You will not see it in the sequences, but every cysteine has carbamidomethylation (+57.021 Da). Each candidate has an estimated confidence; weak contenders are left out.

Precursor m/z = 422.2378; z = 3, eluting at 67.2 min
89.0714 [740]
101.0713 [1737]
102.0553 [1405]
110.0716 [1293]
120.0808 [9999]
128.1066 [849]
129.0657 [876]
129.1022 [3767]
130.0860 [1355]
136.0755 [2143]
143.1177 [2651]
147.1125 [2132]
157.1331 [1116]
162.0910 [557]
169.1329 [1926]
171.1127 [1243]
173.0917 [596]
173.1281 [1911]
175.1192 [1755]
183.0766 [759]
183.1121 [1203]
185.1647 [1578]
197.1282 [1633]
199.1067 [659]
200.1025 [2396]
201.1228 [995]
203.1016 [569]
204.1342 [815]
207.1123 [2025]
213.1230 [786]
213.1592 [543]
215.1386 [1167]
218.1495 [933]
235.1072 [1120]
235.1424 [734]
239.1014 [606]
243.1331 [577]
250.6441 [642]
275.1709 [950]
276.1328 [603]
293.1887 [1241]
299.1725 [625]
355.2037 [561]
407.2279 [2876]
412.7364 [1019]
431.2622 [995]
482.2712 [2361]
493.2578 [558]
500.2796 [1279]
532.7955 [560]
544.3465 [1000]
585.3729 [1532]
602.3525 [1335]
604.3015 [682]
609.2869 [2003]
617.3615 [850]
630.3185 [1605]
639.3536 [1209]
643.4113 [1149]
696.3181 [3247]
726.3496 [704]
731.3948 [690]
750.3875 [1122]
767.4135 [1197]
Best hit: VTTPVQGNLHAK, 0.99
Mods: none; Chemical formula: C55H93N17O17; Peptide ends: one end was not made by the enzyme
Assigned peaks: 147.1125: y(1)+; 218.1495: y(2)+; 355.2037: y(3)+; 639.3536: y(6)+; 767.4135: y(7)+; 482.2712: y(9)++; 532.7955: y(10)++; 201.1228: b(2)+; 129.1022: y(1)-H2O+; 130.0860: y(1)-NH3+; 750.3875: y(7)-NH3+; 183.1121: b(2)-H2O+; 173.1281: a(2)+; 101.0713: imm(Q); 110.0716: imm(H)

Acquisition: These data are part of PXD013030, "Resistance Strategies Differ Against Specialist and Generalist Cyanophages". Conditions of this sample: organism: Synechococcus; treatment: cyanophage infection. Digested with trypsin. Mass spectrometer: Q Exactive. Fragmentation method: HCD.